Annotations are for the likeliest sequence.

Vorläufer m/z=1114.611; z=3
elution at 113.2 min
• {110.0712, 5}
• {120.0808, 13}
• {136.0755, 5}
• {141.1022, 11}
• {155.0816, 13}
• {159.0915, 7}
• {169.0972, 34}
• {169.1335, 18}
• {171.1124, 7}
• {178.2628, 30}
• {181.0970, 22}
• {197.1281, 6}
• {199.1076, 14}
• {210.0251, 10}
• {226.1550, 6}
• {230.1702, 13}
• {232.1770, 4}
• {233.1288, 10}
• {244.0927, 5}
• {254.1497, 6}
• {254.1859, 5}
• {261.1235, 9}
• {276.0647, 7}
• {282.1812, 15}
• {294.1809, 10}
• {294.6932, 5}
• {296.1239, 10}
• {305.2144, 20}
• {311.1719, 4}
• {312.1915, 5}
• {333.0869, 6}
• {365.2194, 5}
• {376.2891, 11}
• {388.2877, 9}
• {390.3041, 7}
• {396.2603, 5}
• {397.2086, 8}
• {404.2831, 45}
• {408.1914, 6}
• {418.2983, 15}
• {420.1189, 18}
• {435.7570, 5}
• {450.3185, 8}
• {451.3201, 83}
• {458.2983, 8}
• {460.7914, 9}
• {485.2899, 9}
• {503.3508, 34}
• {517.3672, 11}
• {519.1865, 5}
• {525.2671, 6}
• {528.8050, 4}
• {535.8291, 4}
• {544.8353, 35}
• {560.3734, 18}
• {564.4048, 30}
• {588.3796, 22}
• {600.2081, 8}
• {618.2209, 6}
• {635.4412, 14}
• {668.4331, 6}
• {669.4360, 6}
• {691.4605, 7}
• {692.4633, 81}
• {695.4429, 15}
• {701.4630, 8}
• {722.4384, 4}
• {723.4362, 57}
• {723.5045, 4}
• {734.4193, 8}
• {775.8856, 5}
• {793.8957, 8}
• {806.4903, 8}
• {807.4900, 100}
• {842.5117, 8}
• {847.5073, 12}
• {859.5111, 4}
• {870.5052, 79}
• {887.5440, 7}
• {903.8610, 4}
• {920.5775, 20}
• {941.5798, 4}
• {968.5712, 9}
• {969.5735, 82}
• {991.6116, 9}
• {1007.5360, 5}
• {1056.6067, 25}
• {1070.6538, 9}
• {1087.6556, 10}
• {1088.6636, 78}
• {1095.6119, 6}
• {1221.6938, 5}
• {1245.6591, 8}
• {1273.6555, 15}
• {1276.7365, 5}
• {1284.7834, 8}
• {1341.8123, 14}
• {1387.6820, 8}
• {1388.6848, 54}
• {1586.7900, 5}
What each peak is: y1 = 451.3201 | y2 = 564.4048 | y3 = 635.4412 | y4 = 692.4633 | y5 = 807.4900 | y6 = 920.5775 | y6++ = 460.7914 | y7 = 991.6116 | y8 = 1088.6636 | y8++ = 544.8353 | y10 = 1284.7834 | y11 = 1341.8123 | b1 = 404.2831 | b2 = 503.3508 | b3 = 560.3734 | b4 = 723.4362 | b5 = 870.5052 | b6 = 969.5735 | b7 = 1056.6067 | b9 = 1273.6555 | b10 = 1388.6848 | b12 = 1586.7900 | y17-H2O++ = 968.5712 | b8-H2O = 1095.6119 | a1 = 376.2891 | a4 = 695.4429 | a5 = 842.5117 | a6 = 941.5798 | a9 = 1245.6591 | internal PA-CO = 141.1022 | internal GP = 155.0816 | internal PA = 169.0972 | internal PV-CO = 169.1335 | internal GI = 171.1124 | internal PT-H2O = 181.0970 | internal PV = 197.1281 | internal PT = 199.1076 | internal N(+0.98)GA = 244.0927 | internal GPV = 254.1497 | internal C(+57.02)D = 276.0647 | internal PAI = 282.1812 | internal PVP = 294.1809 | internal PTI = 312.1915 | internal GC(+57.02)D = 333.0869 | internal PVPA = 365.2194 | internal PAIN(+0.98) = 397.2086 | internal SGC(+57.02)D = 420.1189 | internal PAIN(+0.98)GA = 525.2671 | F immonium = 120.0808 | Y immonium = 136.0755 | cleaved tag = 305.2144
Shortlist:
#1 (+304.21)-VVGYFVSGC(+57.02)DPTIMGIGPVPAIN(+0.98)GALK(+304.21), very high
Calculated mass: 3340.8060 Da
Bond coverage: 20 of 26
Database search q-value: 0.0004
Protein match: 3-ketoacyl-CoA thiolase, mitochondrial (Acaa2, Q8BWT1)
Position in protein: 279-305
Taxon: Mus musculus
Neutral mass: 3340.811 Da
Stretches of unproven order: G8-C9, P11-T12, I13-I16, P18-V19

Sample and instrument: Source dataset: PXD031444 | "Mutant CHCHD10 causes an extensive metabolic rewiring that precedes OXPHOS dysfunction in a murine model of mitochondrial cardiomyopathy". Biological source: Mus musculus. The sample: material: heart. Peptides were generated by digestion with trypsin. Acquisition details: instrument Orbitrap Fusion Lumos, fragmentation HCD.